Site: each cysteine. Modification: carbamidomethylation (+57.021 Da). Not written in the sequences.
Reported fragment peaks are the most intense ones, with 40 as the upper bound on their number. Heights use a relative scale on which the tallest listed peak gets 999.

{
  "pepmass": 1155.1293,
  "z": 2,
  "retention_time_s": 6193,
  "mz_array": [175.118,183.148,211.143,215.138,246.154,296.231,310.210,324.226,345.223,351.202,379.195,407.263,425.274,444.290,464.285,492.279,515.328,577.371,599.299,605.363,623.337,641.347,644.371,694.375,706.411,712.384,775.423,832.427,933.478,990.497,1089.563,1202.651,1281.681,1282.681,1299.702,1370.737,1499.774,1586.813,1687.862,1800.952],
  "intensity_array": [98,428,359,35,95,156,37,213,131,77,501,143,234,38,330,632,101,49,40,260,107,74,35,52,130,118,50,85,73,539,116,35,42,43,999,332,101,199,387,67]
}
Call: QAVPLITSEAPLVGTGMEAVVAR
Confidence in the match: 99%
Modifications: none | Molecular formula: C101H173N27O32S | Mass error: -0.9 ppm | Intensity explained: 85% | Bond coverage: 17 of 22 | Protein's organism: Nitrospira moscoviensis
Peak annotations:
175.118  y1
246.154  y2
345.223  y3
444.290  y4
515.328  y5
644.371  y6
832.427  y8
933.478  y9
990.497  y10
1089.563  y11
1202.651  y12
1299.702  y13
1370.737  y14
1499.774  y15
1586.813  y16
1687.862  y17
1800.952  y18
1281.681  y13-H2O
1282.681  y13-NH3
641.347  y13-H2O++
379.195  b4-NH3
492.279  b5-NH3
605.363  b6-NH3
706.411  b7-NH3
183.148  internal PL-CO
211.143  internal PL
215.138  internal IT
310.210  internal VPL
324.226  internal PLI
425.274  internal PLIT

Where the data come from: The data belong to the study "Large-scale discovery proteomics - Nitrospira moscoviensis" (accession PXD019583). Taxonomy: Nitrospira moscoviensis. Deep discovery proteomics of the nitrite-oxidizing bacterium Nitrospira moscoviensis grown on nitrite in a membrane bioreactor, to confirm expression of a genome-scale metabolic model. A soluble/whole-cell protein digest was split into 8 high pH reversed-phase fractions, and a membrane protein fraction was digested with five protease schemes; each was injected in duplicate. Experimental condition: run type: fraction series; strain: M-1; genome: NZ_CP011801.1; material: cells; medium: NOB mineral salts medium with nitrite; setting: membrane bioreactor, steady state; extract: soluble protein fraction, high pH reversed-phase fractionated; fraction: high pH fraction 6. The sample was digested using trypsin. The spectra were recorded on Q Exactive.